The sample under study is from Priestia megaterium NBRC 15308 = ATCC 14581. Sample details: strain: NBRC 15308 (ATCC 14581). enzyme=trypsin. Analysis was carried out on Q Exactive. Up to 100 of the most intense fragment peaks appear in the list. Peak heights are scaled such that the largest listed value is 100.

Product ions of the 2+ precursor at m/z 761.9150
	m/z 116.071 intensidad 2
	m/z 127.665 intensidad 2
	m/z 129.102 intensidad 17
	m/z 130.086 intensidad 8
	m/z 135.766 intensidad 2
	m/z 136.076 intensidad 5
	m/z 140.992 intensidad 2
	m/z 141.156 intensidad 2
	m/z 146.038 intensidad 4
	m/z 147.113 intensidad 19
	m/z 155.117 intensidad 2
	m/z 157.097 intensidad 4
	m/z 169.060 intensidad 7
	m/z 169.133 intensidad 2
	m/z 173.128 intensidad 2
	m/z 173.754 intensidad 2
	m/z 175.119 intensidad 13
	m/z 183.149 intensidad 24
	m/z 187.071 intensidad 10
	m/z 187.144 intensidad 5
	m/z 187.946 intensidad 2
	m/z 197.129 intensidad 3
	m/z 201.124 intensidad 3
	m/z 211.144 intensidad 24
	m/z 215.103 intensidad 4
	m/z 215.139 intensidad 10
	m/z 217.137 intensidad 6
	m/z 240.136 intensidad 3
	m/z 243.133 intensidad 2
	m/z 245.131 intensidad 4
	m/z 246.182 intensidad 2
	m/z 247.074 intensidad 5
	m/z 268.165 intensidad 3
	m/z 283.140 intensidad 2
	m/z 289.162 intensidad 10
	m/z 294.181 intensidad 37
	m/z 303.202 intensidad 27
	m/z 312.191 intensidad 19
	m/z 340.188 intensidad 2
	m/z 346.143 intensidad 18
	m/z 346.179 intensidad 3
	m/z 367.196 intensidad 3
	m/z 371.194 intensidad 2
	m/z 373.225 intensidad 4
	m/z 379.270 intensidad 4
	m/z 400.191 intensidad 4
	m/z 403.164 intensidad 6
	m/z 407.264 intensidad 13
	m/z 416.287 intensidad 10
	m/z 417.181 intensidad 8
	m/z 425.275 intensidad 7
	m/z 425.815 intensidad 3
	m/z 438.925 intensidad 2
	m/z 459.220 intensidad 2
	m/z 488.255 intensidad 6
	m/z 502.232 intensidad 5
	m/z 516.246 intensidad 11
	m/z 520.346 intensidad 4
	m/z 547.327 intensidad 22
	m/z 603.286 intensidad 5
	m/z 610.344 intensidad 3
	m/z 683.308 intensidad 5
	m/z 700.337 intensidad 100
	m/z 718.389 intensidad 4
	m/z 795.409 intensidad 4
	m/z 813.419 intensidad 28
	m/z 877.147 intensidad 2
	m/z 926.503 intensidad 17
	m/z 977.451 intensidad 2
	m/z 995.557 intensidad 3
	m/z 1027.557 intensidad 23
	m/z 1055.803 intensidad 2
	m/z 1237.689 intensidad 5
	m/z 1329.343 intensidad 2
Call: EGVPLTILPGQENR (99%)
Modifications: none
Theoretical neutral mass: 1521.8151 Da
Error: +0.2 ppm
Share of listed intensity explained: 47%
Bonds covered: 9 of 13
Taxon: Priestia megaterium
Measured neutral mass: 1521.815 Da
Order not fixed by the main ion series: E1-G2, P4-L5, G10-E12
Fragment annotation: y1 (175.12) | y2 (289.16) | y5 (603.29) | y6 (700.34) | y7 (813.42) | y8 (926.50) | y9 (1027.56) | y11 (1237.69) | b2 (187.07) | y3-H2O (400.19) | y6-NH3 (683.31) | y7-H2O (795.41) | y11-H2O++ (610.34) | b2-H2O (169.06) | internal LPG (268.17) | internal PGQ (283.14) | internal PLT-H2O (294.18) | internal PLT (312.19) | internal PLTI (425.28)